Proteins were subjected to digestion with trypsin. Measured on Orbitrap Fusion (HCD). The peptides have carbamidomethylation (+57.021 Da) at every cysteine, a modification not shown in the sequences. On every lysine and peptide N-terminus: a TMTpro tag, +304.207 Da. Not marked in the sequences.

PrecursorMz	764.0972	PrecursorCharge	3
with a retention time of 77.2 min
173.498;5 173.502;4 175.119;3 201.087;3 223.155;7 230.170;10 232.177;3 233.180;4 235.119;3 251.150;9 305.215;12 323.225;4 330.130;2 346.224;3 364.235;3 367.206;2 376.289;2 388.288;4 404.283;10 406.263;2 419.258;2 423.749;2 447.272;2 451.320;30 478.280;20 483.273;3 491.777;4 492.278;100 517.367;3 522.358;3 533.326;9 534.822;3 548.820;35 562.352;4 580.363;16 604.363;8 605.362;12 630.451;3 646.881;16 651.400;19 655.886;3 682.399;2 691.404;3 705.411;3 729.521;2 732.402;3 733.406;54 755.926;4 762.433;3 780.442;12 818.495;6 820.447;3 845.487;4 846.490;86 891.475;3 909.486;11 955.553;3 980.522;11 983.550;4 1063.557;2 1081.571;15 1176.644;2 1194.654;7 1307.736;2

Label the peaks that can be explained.
* 201.087 = internal EA
* 223.155 = internal LH-CO
* 251.150 = internal LH
* 305.215 = cleaved tag
* 330.130 = internal EAE
* 364.235 = internal LHL
* 376.289 = a1
* 404.283 = b1
* 451.320 = y1
* 483.273 = b6-H2O++
* 492.278 = b6++
* 533.326 = b2
* 548.820 = b7++
* 562.352 = y2-H2O
* 580.363 = y2
* 604.363 = b3
* 605.362 = b8++
* 646.881 = b9-H2O++
* 651.400 = y3
* 655.886 = b9++
* 682.399 = b10-H2O++
* 691.404 = b10++
* 705.411 = a4
* 733.406 = b4
* 755.926 = b11++
* 762.433 = y4-H2O
* 780.442 = y4
* 818.495 = a5
* 820.447 = b12++
* 846.490 = b5
* 891.475 = y5-H2O
* 909.486 = y5
* 955.553 = a6
* 980.522 = y6
* 983.550 = b6
* 1063.557 = y7-H2O
* 1081.571 = y7
* 1176.644 = y8-H2O
* 1194.654 = y8
* 1307.736 = y9

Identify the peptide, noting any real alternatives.
VEAELHLLTAEEAEK
Conf.: 0.99